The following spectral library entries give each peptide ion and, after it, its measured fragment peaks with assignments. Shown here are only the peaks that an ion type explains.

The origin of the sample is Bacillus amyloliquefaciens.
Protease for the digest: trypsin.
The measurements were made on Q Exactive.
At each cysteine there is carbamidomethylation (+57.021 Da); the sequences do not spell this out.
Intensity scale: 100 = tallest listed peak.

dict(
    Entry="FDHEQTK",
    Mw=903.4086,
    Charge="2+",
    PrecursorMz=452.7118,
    peakList=[(120.0812,100,"imm. F"),(129.1026,83,"y1-H2O"),(110.0717,64,"imm. H"),(147.1130,43,"y1"),(321.6646,38,"y5²⁺"),(130.0865,34,"y1-NH3"),(102.0554,24,"imm. E"),(642.3212,19,"y5"),(379.1759,19,"y6²⁺"),(101.0711,19,"imm. Q"),(400.1626,17,"b3"),(757.3431,16,"y6"),(505.2625,15,"y4"),(248.1607,14,"y2"),(487.2529,13,"y4-H2O"),(253.0940,13,"DH internal"),(267.1080,12,"HE internal"),(235.1084,11,"a2"),(443.7084,9,"precursor-H2O²⁺"),(377.1572,8,"HEQ-H2O internal"),(657.2645,8,"b5"),(529.2059,8,"b4"),(359.1939,8,"y3-NH3"),(376.2191,7,"y3"),(263.1029,7,"b2"),(249.0993,7,"HE-H2O internal"),(511.1948,6,"b4-H2O"),(395.1686,4,"HEQ internal"),(358.2084,4,"y3-H2O"),(239.1133,4,"HE-CO internal"),(510.1953,3,"DHEQ internal")]
)
Probability correct: 99%

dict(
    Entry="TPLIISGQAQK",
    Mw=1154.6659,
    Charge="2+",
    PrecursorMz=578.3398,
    peakList=[(129.1026,100,"y1-H2O"),(731.4028,51,"y7"),(312.1902,42,"b3"),(618.3232,36,"y6"),(199.1072,22,"b2"),(844.4803,21,"y8"),(101.0711,17,"imm. Q"),(957.5748,10,"y9"),(344.1556,10,"SGQA internal"),(147.1125,10,"y1"),(257.1596,9,"y2-H2O")]
)
Probability correct: 99%

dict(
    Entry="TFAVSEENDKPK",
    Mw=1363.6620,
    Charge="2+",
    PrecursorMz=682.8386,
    peakList=[(221.1288,100,"a2"),(249.1236,72,"b2"),(946.4486,60,"y8"),(320.1607,52,"b3"),(1116.5557,35,"y10"),(1045.5157,21,"y9"),(120.0809,15,"imm. F"),(244.1656,14,"y2"),(129.1027,12,"y1-H2O"),(143.1180,11,"AV-CO internal"),(372.2612,11,"y3"),(859.4176,10,"y7"),(730.3691,6,"y6"),(473.7276,5,"y8²⁺"),(601.3307,5,"y5"),(558.7783,5,"y10²⁺"),(171.1121,4,"AV internal"),(358.1723,4,"NDK internal"),(217.0817,4,"SE internal"),(147.1127,2,"y1"),(1099.5275,2,"y10-NH3"),(346.1243,2,"SEE internal"),(359.1220,2,"END internal"),(928.4387,2,"y8-H2O"),(487.2836,2,"y4"),(219.1124,2,"FA internal"),(226.1543,2,"y2-H2O"),(187.1076,2,"VS internal"),(258.1458,2,"AVS internal"),(302.1505,1,"b3-H2O"),(929.4180,1,"y8-NH3"),(244.1311,1,"DK internal"),(460.1682,1,"SEEN internal"),(841.4069,1,"y7-H2O"),(191.1171,1,"FA-CO internal")]
)
Probability correct: 99%

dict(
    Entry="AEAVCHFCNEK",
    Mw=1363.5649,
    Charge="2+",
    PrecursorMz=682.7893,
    peakList=[(129.1022,100,"y1-H2O"),(201.0871,84,"b2"),(147.1127,77,"y1"),(272.1241,74,"b3"),(173.0921,61,"a2"),(994.3855,45,"y7"),(834.3556,45,"y6"),(697.2953,38,"y5"),(130.0863,36,"y1-NH3"),(110.0716,35,"imm. H"),(258.1456,30,"y2-H2O"),(550.2272,29,"y4"),(102.0552,29,"imm. E"),(120.0808,27,"imm. F"),(390.2002,26,"y3"),(582.7455,22,"y9²⁺"),(276.1545,21,"y2"),(244.1287,19,"a3"),(497.6931,18,"y7²⁺")]
)
Probability correct: 99%